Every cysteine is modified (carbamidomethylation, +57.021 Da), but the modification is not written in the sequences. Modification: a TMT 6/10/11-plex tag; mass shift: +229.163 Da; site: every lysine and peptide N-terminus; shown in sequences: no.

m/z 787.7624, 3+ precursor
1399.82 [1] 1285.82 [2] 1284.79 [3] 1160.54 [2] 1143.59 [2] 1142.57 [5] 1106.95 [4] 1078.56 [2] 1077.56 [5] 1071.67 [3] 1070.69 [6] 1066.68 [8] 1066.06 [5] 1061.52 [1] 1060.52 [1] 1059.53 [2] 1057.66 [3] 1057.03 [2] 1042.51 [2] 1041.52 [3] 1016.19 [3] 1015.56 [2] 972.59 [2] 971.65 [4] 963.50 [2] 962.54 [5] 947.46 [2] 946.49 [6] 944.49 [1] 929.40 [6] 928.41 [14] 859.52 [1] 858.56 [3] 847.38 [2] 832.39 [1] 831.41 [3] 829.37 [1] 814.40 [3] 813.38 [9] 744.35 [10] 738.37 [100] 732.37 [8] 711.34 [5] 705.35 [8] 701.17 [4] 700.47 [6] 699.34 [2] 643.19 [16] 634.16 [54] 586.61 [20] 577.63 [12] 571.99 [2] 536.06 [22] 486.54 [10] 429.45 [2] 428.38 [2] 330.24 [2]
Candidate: VVFGPELVTLDPEEQFTVL
Match probability: 90%
Other candidates: -
Formula: C108[13C]4H174N21[15N]O33 | Mass error: -2.7 ppm | Matched intensity: 49% | Organism: Rattus norvegicus | Observed mass: 2360.265 Da | Cleavage: one end was not made by the enzyme | Stretches of unproven order: V1-V2, F3-E6, P12-E13, E14-F16, V18-L19
Matched peaks: 428.38 b2 | 486.54 b7 2+ | 536.06 b8 2+ | 577.63 b9-H2O 2+ | 586.61 b9 2+ | 634.16 b10-H2O 2+ | 643.19 b10 2+ | 700.47 b11 2+ | 813.38 b13 2+ | 847.38 y7-H2O | 858.56 b6 | 859.52 b6 M+1 | 962.54 y8 | 963.50 y8 M+1 | 971.65 b7 | 972.59 b7 M+1 | 1015.56 b16 2+ | 1059.53 y9-H2O | 1060.52 y9-H2O M+1 | 1066.06 b17 2+ | 1070.69 b8 | 1071.67 b8 M+1 | 1077.56 y9 | 1078.56 y9 M+1 | 1284.79 b10 | 1285.82 b10 M+1 | 1399.82 b11

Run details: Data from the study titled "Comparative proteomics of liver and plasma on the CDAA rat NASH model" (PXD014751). The material is from Rattus norvegicus. Sample details: strain: Han Wistar (RjHan:WI); time: 12 weeks on diet; diet: CDAA and CSAA animals mixed in one TMT plex. The peptides result from digestion with trypsin. Instrument: Orbitrap Fusion Lumos (fragmentation by CID). Fragment m/z values are accurate only to about 0.5.